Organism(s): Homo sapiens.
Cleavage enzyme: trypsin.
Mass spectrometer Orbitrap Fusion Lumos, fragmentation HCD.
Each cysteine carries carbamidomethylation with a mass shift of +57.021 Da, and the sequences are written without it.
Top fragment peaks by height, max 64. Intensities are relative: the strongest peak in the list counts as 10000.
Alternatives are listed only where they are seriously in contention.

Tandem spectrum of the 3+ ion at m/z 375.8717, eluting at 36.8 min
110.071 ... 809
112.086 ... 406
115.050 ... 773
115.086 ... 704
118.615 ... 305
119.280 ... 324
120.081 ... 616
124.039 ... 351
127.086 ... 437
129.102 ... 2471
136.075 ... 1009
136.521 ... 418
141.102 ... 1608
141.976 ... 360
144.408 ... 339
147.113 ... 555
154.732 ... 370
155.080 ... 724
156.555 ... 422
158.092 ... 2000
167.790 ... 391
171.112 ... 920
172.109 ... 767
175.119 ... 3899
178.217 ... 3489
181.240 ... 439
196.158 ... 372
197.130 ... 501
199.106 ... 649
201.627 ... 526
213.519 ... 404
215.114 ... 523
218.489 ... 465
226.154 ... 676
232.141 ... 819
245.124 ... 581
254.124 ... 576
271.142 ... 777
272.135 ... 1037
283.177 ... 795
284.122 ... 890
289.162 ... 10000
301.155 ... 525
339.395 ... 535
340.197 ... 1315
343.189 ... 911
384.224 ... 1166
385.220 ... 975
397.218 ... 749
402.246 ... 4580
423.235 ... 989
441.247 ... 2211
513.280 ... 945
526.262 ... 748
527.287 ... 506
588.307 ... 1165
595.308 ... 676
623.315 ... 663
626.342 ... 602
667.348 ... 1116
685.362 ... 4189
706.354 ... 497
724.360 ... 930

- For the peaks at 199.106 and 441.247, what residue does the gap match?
  Observed 242.141, residue mass 242.138, matched to lysine (K) with a diglycine remnant of ubiquitin.

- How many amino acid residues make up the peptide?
  10 residues.

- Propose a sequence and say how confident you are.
  TPK(+114.04)PGELGGR
Estimated confidence: 99%

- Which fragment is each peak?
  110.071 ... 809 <none>
112.086 ... 406 <imm. R-NH3>
115.050 ... 773 <internal GG>
115.086 ... 704 <none>
118.615 ... 305 <none>
119.280 ... 324 <none>
120.081 ... 616 <none>
124.039 ... 351 <none>
127.086 ... 437 <internal PG-CO>
129.102 ... 2471 <none>
136.075 ... 1009 <none>
136.521 ... 418 <none>
141.102 ... 1608 <none>
141.976 ... 360 <none>
144.408 ... 339 <none>
147.113 ... 555 <none>
154.732 ... 370 <none>
155.080 ... 724 <internal PG>
156.555 ... 422 <none>
158.092 ... 2000 <y1-NH3>
167.790 ... 391 <none>
171.112 ... 920 <a2>
172.109 ... 767 <none>
175.119 ... 3899 <y1>
178.217 ... 3489 <none>
181.240 ... 439 <none>
196.158 ... 372 <none>
197.130 ... 501 <none>
199.106 ... 649 <b2>
201.627 ... 526 <y4^2>
213.519 ... 404 <none>
215.114 ... 523 <y2-NH3>
218.489 ... 465 <none>
226.154 ... 676 <none>
232.141 ... 819 <y2>
245.124 ... 581 <none>
254.124 ... 576 <none>
271.142 ... 777 <none>
272.135 ... 1037 <y3-NH3>
283.177 ... 795 <none>
284.122 ... 890 <internal PGE>
289.162 ... 10000 <y3>
301.155 ... 525 <none>
339.395 ... 535 <none>
340.197 ... 1315 <internal PK(+114.04)>
343.189 ... 911 <y7^2>
384.224 ... 1166 <none>
385.220 ... 975 <y4-NH3>
397.218 ... 749 <internal K(+114.04)PG>
402.246 ... 4580 <y4>
423.235 ... 989 <b3-H2O>
441.247 ... 2211 <b3>
513.280 ... 945 <y5-H2O>
526.262 ... 748 <internal K(+114.04)PGE>
527.287 ... 506 <none>
588.307 ... 1165 <y6>
595.308 ... 676 <none>
623.315 ... 663 <internal PK(+114.04)PGE>
626.342 ... 602 <none>
667.348 ... 1116 <y7-H2O>
685.362 ... 4189 <y7>
706.354 ... 497 <b6-H2O>
724.360 ... 930 <b6>